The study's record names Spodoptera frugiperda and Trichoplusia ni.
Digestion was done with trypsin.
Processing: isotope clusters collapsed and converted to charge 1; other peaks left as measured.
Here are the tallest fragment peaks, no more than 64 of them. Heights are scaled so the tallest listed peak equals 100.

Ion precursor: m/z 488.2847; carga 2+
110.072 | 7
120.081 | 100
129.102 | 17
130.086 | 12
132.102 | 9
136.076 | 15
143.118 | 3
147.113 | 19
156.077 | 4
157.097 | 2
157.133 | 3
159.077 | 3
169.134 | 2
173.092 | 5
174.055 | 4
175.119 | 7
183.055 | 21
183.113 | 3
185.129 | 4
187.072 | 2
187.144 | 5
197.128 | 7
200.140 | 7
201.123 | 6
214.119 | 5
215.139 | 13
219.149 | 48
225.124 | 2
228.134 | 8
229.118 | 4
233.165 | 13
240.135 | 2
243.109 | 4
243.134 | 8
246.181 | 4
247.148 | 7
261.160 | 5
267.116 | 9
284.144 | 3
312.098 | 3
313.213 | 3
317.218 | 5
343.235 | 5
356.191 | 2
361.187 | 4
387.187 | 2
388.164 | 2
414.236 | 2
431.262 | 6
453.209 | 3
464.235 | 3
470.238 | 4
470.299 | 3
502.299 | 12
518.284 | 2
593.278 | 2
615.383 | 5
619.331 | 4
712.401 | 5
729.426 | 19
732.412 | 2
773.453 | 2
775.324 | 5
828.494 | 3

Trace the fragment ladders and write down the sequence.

With m/z 488.2847 and charge 2+, the precursor has a neutral mass of 974.555 Da.

y ions read from the C-terminal end; the starting point is water plus a proton (19.018):
y1 147.113: +128.095 = K
y3 317.218: +170.105 = maybe A + V, or G + L/I; order not shown
y4 431.262: +114.044 = N
y5 502.299: +71.037 = A
y6 615.383: +113.084 = L/I
y7 729.426: +114.043 = N
y8 828.494: +99.068 = V
Taking the last y ion from MH+ leaves 147.07 = F

b ladder, starting at 1.007 for a proton, read from the N-terminus:
b2 247.148: +246.141 = maybe F + V; order not shown
b3 361.187: +114.039 = N

From these steps alone: FVNLAN[gap 170.105]K. Each L may be isoleucine.

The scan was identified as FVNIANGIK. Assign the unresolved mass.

GI accounts for the 170.105 gap (calc. 170.106).
Its calculated mass is 974.555 Da, and the precursor gives 974.555.

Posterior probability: 99%
Annotated peaks: 147.113 -> y1, 317.218 -> y3, 431.262 -> y4, 502.299 -> y5, 615.383 -> y6, 729.426 -> y7, 828.494 -> y8, 247.148 -> b2, 361.187 -> b3, 129.102 -> y1-H2O, 130.086 -> y1-NH3, 414.236 -> y4-NH3, 712.401 -> y7-NH3, 219.149 -> a2, 157.133 -> int IA-CO, 185.129 -> int IA, 200.140 -> int NI-CO, 214.119 -> int VN, 228.134 -> int NI, 243.109 -> int ANG, 356.191 -> int IANG, 120.081 -> F immonium